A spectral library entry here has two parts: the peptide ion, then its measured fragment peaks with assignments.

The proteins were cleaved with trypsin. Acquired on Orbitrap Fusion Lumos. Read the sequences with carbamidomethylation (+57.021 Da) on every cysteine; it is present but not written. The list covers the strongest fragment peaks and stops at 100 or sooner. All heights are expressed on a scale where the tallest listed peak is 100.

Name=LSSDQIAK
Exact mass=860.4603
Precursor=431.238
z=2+
     Ion m/z Relative [%]   assignment
     101.071            9       imm(Q)
     105.557            1
     110.071            6
     120.080            3
     125.107            6
     128.106            3
     129.065            3
     129.102           16      y1-H2O+
     130.086           10      y1-NH3+
     132.080            2
     136.075            5
     143.106            2
     143.118           34
     147.076            3 SS-CO internal
     147.112           18          y1+
     155.117            8
     157.060            2 SS-H2O internal
     164.222            2
     170.060            2
     173.112            3
     173.128           42          a2+
     175.071            5  SS internal
     175.118            5
     178.214            3
     183.112            4      b2-H2O+
     185.165           17
     188.138            4
     201.123           16          b2+
     203.065            4  SD internal
     213.159            3
     218.149           21          y2+
     225.123            3
     234.145            5
     242.147            2  QI internal
     244.093           11  DQ internal
     244.164            3
     254.153            2
     267.619            2
     272.087            3 SSD-H2O internal
     290.096            4 SSD internal
     307.124            8
     312.157            3
     313.188            2 QIA internal
     321.176            5
     331.123           28 SDQ internal
     331.233           13          y3+
     357.177            2 DQI internal
     371.192            3
     372.176            2
     382.134            4
     383.201            2
     390.165            2
     400.148            4
     416.211            3
     418.155           26 SSDQ internal
     428.140            4
     434.261            5
     442.266            8      y4-NH3+
     444.210            9 SDQI internal
     459.291           14          y4+
     470.236           18
     487.255            3
     495.219            4
     503.244            6          a5+
     513.232            3      b5-H2O+
     514.214            3      b5-NH3+
     515.247            3
     531.239           11          b5+
     534.234           25
     545.298            3
     563.304            6
     568.347            2
     574.315            8          y5+
     584.274            2
     585.261            5
     601.291            2
     602.281            5
     649.262            7
     661.350           58          y6+
     661.469            3
     673.349            3
     674.336            6
     691.358            6
     712.365            3
     714.376            3
     730.374           10      y7-H2O+
     748.381          100          y7+
     758.364            2
END
P(correct): 99%